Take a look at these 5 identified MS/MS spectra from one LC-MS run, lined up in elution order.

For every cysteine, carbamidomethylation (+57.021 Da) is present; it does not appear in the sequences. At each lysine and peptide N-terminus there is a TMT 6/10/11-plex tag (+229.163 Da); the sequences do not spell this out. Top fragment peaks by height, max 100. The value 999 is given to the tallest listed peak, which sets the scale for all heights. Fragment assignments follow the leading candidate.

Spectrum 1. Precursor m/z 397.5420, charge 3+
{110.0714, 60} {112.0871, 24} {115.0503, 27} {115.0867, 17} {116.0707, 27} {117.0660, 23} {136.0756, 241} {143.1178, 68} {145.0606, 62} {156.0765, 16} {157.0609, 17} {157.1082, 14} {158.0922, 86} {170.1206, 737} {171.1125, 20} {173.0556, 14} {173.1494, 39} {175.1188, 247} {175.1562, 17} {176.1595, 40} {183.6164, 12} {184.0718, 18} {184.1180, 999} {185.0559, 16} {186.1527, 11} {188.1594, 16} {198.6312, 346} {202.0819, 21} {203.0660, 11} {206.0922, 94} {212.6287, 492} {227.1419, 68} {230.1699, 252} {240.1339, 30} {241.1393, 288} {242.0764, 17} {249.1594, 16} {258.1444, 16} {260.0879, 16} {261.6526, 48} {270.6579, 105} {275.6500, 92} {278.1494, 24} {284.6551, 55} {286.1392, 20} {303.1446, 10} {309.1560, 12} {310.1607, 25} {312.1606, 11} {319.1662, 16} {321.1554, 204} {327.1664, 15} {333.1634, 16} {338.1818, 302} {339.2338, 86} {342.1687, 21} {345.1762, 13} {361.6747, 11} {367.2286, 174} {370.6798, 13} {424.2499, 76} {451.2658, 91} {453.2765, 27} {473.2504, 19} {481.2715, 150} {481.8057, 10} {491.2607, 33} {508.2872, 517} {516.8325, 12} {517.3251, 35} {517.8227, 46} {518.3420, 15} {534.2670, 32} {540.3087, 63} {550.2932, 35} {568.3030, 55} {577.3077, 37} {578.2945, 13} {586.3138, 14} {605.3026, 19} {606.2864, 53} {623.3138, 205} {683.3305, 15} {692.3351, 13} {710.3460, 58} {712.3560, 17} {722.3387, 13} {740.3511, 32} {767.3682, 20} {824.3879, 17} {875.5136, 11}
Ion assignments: 175.1188 is y(1), 338.1818 is y(2), 451.2658 is y(3), 508.2872 is y(4), 623.3138 is y(5), 312.1606 is y(5)^2, 710.3460 is y(6), 767.3682 is y(7), 824.3879 is y(8), 367.2286 is b(1), 184.1180 is b(1)^2, 424.2499 is b(2), 212.6287 is b(2)^2, 481.2715 is b(3), 241.1393 is b(3)^2, 568.3030 is b(4), 284.6551 is b(4)^2, 683.3305 is b(5), 342.1687 is b(5)^2, 740.3511 is b(6), 370.6798 is b(6)^2, 157.1082 is y(1)-18, 158.0922 is y(1)-17, 321.1554 is y(2)-17, 491.2607 is y(4)-17, 606.2864 is y(5)-17, 692.3351 is y(6)-18, 550.2932 is b(4)-18, 275.6500 is b(4)-18^2, 333.1634 is b(5)-18^2, 722.3387 is b(6)-18, 361.6747 is b(6)-18^2, 339.2338 is a(1), 453.2765 is a(3), 540.3087 is a(4), 712.3560 is a(6), 115.0503 is internal GG, 117.0660 is internal GS-28, 143.1178 is internal GI-28, 145.0606 is internal GS, 171.1125 is internal GI, 173.0556 is internal N(+0.98)G, 184.0718 is internal GGS-18, 185.0559 is internal SN(+0.98)-18, 202.0819 is internal GGS, 203.0660 is internal SN(+0.98), 242.0764 is internal GSN(+0.98)-18, 260.0879 is internal GSN(+0.98), 286.1392 is internal N(+0.98)GI, 110.0714 is immonium H, 112.0871 is immonium R-17, 136.0756 is immonium Y, 230.1699 is whole tag
First choice: HGGSN(+0.98)GIYR
Probability: 99%
Other candidates: none
Bonds covered: 8 of 8
Protein match: Steryl-sulfatase (Sts, P15589)
Position in protein: 356-364
Precursor neutral mass: 1189.604 Da

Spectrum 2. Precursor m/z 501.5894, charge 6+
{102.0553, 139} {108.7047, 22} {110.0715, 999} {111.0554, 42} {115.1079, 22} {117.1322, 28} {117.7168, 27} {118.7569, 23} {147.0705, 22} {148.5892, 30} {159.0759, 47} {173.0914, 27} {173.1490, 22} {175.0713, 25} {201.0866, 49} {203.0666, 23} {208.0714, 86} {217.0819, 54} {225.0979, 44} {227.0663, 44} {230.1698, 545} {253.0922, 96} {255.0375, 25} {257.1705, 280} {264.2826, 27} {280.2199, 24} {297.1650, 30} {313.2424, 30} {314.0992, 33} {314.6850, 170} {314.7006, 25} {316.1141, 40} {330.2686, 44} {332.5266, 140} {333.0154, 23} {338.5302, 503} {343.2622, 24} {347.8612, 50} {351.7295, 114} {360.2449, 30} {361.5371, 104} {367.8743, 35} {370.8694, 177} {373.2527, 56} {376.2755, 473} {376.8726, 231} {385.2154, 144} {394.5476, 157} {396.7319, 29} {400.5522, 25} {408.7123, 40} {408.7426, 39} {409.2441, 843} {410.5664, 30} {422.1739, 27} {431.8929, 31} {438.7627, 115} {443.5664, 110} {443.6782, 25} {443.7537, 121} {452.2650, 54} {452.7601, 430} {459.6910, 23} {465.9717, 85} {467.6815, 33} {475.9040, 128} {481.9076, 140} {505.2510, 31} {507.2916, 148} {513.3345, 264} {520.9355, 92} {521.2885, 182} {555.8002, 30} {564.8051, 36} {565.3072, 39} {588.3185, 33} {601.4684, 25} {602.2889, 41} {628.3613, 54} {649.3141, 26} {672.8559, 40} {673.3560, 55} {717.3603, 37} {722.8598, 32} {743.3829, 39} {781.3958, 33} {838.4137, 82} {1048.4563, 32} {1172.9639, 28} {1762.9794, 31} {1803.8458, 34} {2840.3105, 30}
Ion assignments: 376.2755 is y(1), 513.3345 is y(2), 257.1705 is y(2)^2, 628.3613 is y(3), 314.6850 is y(3)^2, 743.3829 is y(4), 410.5664 is y(6)^3, 672.8559 is y(7)^2, 520.9355 is y(9)^3, 838.4137 is y(10)^2, 602.2889 is y(11)^3, 351.7295 is b(2)^2, 409.2441 is b(3)^2, 452.7601 is b(4)^2, 521.2885 is b(5)^2, 347.8612 is b(5)^3, 564.8051 is b(6)^2, 376.8726 is b(6)^3, 400.5522 is b(7)^3, 443.5664 is b(8)^3, 481.9076 is b(9)^3, 443.7537 is b(4)-18^2, 555.8002 is b(6)-18^2, 159.0759 is internal SA, 173.0914 is internal AE-28, 175.0713 is internal DS-28, 201.0866 is internal AE, 203.0666 is internal DS, 217.0819 is internal SE, 225.0979 is internal SH, 253.0922 is internal DH, 316.1141 is internal AED, 588.3185 is internal KDD, 717.3603 is internal DEKD, 102.0553 is immonium E, 110.0715 is immonium H, 230.1698 is whole tag, 565.3072 is b(6)^2 iso1, 673.3560 is y(7)^2 iso1
First choice: KDDSHSAEDSEDEKDDHK at M+1
Probability: 99%
Other candidates: none
Bonds covered: 14 of 17
Precursor neutral mass: 3003.493 Da (M+1 peak)

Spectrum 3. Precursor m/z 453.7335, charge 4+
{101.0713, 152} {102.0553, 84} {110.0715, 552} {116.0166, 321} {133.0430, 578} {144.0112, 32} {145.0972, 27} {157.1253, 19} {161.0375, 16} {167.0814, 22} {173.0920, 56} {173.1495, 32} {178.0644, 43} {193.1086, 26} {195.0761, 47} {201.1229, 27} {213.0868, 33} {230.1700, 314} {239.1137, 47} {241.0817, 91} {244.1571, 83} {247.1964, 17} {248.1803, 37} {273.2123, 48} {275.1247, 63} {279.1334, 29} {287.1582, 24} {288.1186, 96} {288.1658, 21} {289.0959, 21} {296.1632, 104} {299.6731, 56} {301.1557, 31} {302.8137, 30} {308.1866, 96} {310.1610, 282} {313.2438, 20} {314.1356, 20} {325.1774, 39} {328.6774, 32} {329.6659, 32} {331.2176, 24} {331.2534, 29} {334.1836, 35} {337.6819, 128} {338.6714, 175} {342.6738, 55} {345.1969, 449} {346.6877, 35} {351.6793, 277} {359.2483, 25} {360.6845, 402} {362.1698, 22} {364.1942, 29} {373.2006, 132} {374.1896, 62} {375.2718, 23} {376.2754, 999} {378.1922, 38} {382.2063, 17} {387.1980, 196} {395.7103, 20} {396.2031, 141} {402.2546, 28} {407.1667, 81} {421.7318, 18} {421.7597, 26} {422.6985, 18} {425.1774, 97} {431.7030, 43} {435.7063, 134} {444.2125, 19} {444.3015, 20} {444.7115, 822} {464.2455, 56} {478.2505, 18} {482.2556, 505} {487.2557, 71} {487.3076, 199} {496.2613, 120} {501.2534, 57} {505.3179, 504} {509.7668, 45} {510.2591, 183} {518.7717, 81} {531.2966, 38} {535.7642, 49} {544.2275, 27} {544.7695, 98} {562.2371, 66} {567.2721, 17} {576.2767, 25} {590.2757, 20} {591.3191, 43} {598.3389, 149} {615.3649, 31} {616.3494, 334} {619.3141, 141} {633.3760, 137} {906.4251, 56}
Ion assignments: 376.2754 is y(1), 505.3179 is y(2), 633.3760 is y(3), 345.1969 is b(1), 482.2556 is b(2), 619.3141 is b(3), 310.1610 is b(3)^2, 360.6845 is b(4)^2, 396.2031 is b(5)^2, 906.4251 is b(6), 302.8137 is b(6)^3, 510.2591 is b(7)^2, 590.2757 is b(8)^2, 359.2483 is y(1)-17, 487.3076 is y(2)-18, 615.3649 is y(3)-18, 616.3494 is y(3)-17, 464.2455 is b(2)-18, 301.1557 is b(3)-18^2, 351.6793 is b(4)-18^2, 387.1980 is b(5)-18^2, 444.7115 is b(6)-18^2, 501.2534 is b(7)-18^2, 591.3191 is a(3), 145.0972 is internal TA-28, 173.0920 is internal TA, 239.1137 is internal HT, 275.1247 is internal HH, 288.1186 is internal TAD, 289.0959 is internal CQ, 425.1774 is internal HTAD, 101.0713 is immonium Q, 110.0715 is immonium H, 133.0430 is immonium C(cam), 230.1700 is whole tag
First choice: DHHTADLCQQ(+0.98)K
Probability: 90%
Other candidates: none
Bonds covered: 10 of 10
Protein match: Protein-glutamine gamma-glutamyltransferase 2 (Tgm2, Q9WVJ6)
Position in protein: 20-30
Precursor neutral mass: 1810.905 Da

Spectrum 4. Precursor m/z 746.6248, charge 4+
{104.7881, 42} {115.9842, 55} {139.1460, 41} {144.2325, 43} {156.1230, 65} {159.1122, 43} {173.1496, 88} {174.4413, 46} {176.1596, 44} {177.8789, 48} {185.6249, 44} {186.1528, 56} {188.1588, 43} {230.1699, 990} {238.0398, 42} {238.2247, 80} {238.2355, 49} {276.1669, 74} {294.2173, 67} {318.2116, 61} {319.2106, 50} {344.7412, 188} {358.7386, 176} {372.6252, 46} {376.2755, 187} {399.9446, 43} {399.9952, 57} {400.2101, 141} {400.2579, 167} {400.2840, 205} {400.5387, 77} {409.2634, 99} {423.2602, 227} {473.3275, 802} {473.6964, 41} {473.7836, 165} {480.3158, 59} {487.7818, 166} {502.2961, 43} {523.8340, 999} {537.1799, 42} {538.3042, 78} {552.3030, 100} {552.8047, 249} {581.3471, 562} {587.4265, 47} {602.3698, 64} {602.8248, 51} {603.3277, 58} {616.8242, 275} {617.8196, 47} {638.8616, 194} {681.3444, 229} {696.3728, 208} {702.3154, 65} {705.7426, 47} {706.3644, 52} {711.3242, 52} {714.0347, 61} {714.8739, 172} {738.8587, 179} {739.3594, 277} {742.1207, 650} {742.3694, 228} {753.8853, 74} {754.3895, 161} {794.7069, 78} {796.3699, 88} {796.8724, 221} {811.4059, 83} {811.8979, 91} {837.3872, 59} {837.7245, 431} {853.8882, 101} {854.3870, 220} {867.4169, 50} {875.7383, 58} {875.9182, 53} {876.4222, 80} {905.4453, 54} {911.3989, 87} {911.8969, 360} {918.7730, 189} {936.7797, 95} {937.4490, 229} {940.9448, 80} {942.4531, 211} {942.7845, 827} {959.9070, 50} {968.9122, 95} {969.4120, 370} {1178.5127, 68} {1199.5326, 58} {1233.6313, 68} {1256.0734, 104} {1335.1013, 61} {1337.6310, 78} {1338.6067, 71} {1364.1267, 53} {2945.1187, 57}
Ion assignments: 376.2755 is y(1), 473.3275 is y(2), 602.3698 is y(3), 480.3158 is y(4)^2, 523.8340 is y(5)^2, 581.3471 is y(6)^2, 638.8616 is y(7)^2, 696.3728 is y(8)^2, 753.8853 is y(9)^2, 811.4059 is y(10)^2, 875.9182 is y(11)^2, 587.4265 is b(1), 294.2173 is b(1)^2, 358.7386 is b(2)^2, 423.2602 is b(3)^2, 487.7818 is b(4)^2, 552.3030 is b(5)^2, 616.8242 is b(6)^2, 681.3444 is b(7)^2, 738.8587 is b(8)^2, 796.3699 is b(9)^2, 853.8882 is b(10)^2, 911.3989 is b(11)^2, 968.9122 is b(12)^2, 837.3872 is b(15)^3, 867.4169 is y(11)-17^2, 959.9070 is b(12)-18^2, 742.1207 is precursor-17^4, 230.1699 is whole tag, 552.8047 is b(5)^2 iso1, 739.3594 is b(8)^2 iso1, 742.3694 is precursor-17^4 iso1, 754.3895 is y(9)^2 iso1, 796.8724 is b(9)^2 iso1, 837.7245 is b(15)^3 iso1, 854.3870 is b(10)^2 iso1, 876.4222 is y(11)^2 iso1, 911.8969 is b(11)^2 iso1, 969.4120 is b(12)^2 iso1
First choice: KEEEEEEDDDDDSKEPK at M+1
Probability: 99%
Other candidates: none
Bonds covered: 16 of 16
Protein match: Chromodomain-helicase-DNA-binding protein 4 (Chd4, E9PU01)
Position in protein: 133-149
Precursor neutral mass: 2982.470 Da (M+1 peak)

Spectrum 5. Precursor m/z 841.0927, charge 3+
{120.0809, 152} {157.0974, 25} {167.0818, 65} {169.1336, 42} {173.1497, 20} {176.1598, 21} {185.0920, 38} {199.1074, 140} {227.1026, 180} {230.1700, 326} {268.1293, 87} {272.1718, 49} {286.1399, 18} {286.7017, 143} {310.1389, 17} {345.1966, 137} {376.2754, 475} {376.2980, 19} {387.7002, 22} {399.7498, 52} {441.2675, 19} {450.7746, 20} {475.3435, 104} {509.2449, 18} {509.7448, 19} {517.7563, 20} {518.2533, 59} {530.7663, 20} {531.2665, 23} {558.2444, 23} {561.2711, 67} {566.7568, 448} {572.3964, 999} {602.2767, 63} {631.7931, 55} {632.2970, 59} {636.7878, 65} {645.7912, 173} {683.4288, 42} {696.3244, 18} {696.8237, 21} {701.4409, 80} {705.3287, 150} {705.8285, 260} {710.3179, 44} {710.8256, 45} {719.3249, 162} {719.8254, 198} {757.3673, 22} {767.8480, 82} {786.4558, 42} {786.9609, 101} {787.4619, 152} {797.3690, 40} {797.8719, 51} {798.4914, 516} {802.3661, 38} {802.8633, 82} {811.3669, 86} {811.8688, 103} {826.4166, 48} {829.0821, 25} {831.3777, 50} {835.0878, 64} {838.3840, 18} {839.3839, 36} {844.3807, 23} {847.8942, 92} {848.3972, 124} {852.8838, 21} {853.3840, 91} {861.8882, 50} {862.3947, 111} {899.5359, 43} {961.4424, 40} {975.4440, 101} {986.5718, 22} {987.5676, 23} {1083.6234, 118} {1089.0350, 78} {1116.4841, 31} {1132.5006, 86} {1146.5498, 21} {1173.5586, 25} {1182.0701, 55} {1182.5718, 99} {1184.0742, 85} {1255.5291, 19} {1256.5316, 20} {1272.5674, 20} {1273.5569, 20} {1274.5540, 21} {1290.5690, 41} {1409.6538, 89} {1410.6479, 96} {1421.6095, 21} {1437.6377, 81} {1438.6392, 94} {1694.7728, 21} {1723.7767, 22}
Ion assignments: 376.2754 is y(1), 475.3435 is y(2), 572.3964 is y(3), 286.7017 is y(3)^2, 701.4409 is y(4), 798.4914 is y(5), 399.7498 is y(5)^2, 899.5359 is y(6), 986.5718 is y(7), 1083.6234 is y(8), 345.1966 is b(1), 561.2711 is b(3), 387.7002 is b(5)^2, 509.2449 is b(7)^2, 1132.5006 is b(8), 566.7568 is b(8)^2, 602.2767 is b(9)^2, 1290.5690 is b(10), 645.7912 is b(10)^2, 1437.6377 is b(11), 719.3249 is b(11)^2, 767.8480 is b(12)^2, 811.3669 is b(13)^2, 861.8882 is b(14)^2, 683.4288 is y(4)-18, 441.2675 is y(6)-18^2, 757.3673 is b(5)-17, 558.2444 is b(8)-17^2, 1272.5674 is b(10)-18, 1273.5569 is b(10)-17, 636.7878 is b(10)-18^2, 710.3179 is b(11)-18^2, 802.3661 is b(13)-18^2, 852.8838 is b(14)-18^2, 853.3840 is b(14)-17^2, 1409.6538 is a(11), 835.0878 is precursor-17^3, 157.0974 is internal PS-28, 167.0818 is internal PS-18, 185.0920 is internal PS, 199.1074 is internal TP, 227.1026 is internal PE, 268.1293 is internal PST-18, 286.1399 is internal PST, 120.0809 is immonium F, 230.1700 is whole tag, 509.7448 is b(7)^2 iso1, 710.8256 is b(11)-18^2 iso1, 719.8254 is b(11)^2 iso1, 802.8633 is b(13)-18^2 iso1, 811.8688 is b(13)^2 iso1, 862.3947 is b(14)^2 iso1, 987.5676 is y(7) iso1, 1274.5540 is b(10)-17 iso1, 1410.6479 is a(11) iso1, 1438.6392 is b(11) iso1
First choice: DSEGRNEDASFPSTPEPVK at M+1
Probability: 99%
Other candidates: none
Bonds covered: 15 of 18
Protein match: Reticulon-4 (Rtn4, Q9JK11)
Position in protein: 416-434
Precursor neutral mass: 2520.256 Da (M+1 peak)

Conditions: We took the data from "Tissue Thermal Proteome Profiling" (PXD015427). This one is from Rattus norvegicus. Digestion was done with trypsin. MS instrument: Q Exactive | fragmentation: HCD.